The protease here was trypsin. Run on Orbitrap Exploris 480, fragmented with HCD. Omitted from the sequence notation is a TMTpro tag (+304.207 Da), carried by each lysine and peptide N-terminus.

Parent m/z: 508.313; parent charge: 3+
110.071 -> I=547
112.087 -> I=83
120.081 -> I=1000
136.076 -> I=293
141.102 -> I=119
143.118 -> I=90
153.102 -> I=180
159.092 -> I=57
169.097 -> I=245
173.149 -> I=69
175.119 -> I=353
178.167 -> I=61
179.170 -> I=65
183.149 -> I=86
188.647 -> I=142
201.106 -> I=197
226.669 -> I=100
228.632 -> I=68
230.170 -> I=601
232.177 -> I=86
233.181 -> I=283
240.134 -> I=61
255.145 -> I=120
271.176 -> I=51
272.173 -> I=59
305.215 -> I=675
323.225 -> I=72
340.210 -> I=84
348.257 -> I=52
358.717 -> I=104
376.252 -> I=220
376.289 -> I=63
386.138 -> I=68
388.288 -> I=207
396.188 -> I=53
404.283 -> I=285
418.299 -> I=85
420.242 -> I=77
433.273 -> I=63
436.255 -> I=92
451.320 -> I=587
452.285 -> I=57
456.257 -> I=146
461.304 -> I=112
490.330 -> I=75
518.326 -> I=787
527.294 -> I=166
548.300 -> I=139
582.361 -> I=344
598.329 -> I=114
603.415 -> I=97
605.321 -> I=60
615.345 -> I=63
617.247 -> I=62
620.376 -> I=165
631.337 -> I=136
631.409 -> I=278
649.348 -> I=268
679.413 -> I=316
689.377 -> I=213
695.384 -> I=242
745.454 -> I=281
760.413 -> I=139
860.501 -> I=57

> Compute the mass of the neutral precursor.
Mass (neutral) 1521.917 Da, computed as (m/z − 1.00728) × 3.

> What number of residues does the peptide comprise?
It has 8 residues.

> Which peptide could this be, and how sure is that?
VNINVPMK [secure, 99%]

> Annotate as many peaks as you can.
305.22 is cleaved tag; 340.21 is y3++; 376.29 is a1; 404.28 is b1; 451.32 is y1; 490.33 is a2; 518.33 is b2; 582.36 is y2; 603.42 is a3; 631.41 is b3; 679.41 is y3; 745.45 is b4

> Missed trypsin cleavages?
None were missed.